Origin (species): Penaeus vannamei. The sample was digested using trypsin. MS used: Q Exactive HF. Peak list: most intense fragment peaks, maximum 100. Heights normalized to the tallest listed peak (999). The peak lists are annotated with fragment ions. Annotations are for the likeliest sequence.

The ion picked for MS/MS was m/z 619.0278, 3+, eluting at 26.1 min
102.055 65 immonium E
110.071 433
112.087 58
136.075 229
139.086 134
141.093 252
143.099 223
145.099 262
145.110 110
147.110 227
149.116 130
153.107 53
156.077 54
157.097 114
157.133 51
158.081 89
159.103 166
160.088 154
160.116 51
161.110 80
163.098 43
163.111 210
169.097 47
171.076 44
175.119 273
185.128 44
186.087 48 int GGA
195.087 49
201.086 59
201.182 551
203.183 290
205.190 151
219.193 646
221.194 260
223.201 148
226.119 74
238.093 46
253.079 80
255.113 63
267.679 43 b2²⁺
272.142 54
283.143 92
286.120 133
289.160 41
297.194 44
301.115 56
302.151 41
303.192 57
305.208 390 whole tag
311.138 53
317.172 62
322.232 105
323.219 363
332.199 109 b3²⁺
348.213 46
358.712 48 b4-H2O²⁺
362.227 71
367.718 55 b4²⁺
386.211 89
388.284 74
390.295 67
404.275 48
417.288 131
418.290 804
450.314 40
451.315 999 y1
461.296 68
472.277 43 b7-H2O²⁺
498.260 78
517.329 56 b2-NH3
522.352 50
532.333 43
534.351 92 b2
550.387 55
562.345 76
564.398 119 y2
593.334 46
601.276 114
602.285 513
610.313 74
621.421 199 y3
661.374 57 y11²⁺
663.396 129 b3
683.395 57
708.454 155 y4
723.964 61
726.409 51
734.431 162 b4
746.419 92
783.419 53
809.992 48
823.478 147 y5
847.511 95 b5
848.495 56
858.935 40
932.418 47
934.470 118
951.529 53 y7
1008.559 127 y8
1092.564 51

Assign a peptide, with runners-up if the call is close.
TK[iTRAQ8plex]EALGGADSGLK[iTRAQ8plex]
Match probability: 0.99
Alternative assignments: nothing close